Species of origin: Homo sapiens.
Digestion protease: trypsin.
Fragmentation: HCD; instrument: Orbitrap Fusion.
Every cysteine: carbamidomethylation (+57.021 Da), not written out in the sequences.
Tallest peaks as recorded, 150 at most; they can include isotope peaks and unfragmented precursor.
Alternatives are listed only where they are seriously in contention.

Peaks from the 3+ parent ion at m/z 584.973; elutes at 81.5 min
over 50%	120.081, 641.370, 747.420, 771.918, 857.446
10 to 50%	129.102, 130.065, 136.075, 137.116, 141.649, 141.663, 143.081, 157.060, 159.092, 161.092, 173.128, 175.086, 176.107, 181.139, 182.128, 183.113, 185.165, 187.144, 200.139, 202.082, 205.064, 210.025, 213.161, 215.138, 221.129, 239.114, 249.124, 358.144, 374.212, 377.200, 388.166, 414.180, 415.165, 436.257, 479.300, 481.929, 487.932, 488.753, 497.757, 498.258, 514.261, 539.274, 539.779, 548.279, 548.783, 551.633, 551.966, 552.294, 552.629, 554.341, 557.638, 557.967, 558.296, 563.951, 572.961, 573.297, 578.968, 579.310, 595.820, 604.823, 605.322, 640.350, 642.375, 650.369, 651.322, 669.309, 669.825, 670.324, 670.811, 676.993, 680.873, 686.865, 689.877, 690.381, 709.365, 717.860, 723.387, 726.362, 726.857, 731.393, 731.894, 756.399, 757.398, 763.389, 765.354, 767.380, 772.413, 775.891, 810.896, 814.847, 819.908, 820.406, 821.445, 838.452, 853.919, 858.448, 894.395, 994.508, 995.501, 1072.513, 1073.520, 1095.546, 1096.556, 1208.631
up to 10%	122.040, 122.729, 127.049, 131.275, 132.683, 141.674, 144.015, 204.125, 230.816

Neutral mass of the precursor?
By the relation M = (m/z − 1.00728) × 3, M is 1751.897 Da.

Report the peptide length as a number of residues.
15 residues.

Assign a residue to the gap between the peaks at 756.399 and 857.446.
Gap 101.047: threonine (T), residue mass 101.048.

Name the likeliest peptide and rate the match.
QVM[Oxidation]GLITHTDSPYIR[Label:13C(6)] - very strong

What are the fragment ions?
Y immonium 136.075, y1 181.139, a2 200.139, b3-NH3 358.144, b4-H2O 414.180, b4-NH3 415.165, y8-H2O^2 488.753, y8^2 497.757, y8^2 iso1 498.258, y9-H2O^2 539.274, y9-H2O^2 iso1 539.779, y9^2 548.279, y9^2 iso1 548.783, y4 554.341, precursor-H2O^3 578.968, y10-H2O^2 595.820, y10^2 604.823, y10^2 iso1 605.322, b6-H2O 640.350, y5 641.370, y5 iso1 642.375, y12-H2O^2 680.873, y12^2 689.877, y12^2 iso1 690.381, y13-CH4SO^2 731.393, y13-CH4SO^2 iso1 731.894, y6 756.399, y6 iso1 757.398, y13^2 763.389, y7 857.446, y7 iso1 858.448, y8 994.508, y9 1095.546, y9 iso1 1096.556, y10 1208.631

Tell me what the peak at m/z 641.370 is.
The annotation at m/z 641.370 is y5, which stands for the last 5 residues (SPYIR), charge 1+.